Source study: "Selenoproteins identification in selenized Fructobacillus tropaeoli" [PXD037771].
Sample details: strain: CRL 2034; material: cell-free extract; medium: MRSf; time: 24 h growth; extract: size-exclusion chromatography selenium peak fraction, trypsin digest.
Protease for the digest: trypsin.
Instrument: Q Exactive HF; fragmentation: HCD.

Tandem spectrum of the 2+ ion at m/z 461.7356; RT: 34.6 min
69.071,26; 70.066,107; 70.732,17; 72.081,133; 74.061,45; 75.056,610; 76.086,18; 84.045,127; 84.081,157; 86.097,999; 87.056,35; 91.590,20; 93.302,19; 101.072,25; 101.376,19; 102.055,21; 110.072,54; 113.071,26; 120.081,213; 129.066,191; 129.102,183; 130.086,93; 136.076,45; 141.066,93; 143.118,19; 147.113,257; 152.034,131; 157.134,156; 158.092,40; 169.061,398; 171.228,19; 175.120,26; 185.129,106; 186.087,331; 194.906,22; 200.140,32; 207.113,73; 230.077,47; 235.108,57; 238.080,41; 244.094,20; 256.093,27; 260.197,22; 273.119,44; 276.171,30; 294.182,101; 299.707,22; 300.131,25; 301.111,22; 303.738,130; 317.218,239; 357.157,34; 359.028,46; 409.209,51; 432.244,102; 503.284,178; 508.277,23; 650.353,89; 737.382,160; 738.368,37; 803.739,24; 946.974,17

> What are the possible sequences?
* GQSFADGLK 99%

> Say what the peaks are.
{"immonium Q-NH3": 84.045, "immonium K-NH3": 84.081, "immonium L/I": 86.097, "immonium Q": 101.072, "immonium F": 120.081, "y1-H2O": 129.102, "y1-NH3": 130.086, "y1": 147.113, "a2": 158.092, "b2-NH3": 169.061, "b2": 186.087, "int. SF-CO": 207.113, "int. SF": 235.108, "int. ADG": 244.094, "b3-NH3": 256.093, "y2": 260.197, "b3": 273.119, "y3": 317.218, "y4": 432.244, "y5": 503.284, "y6": 650.353, "y7": 737.382}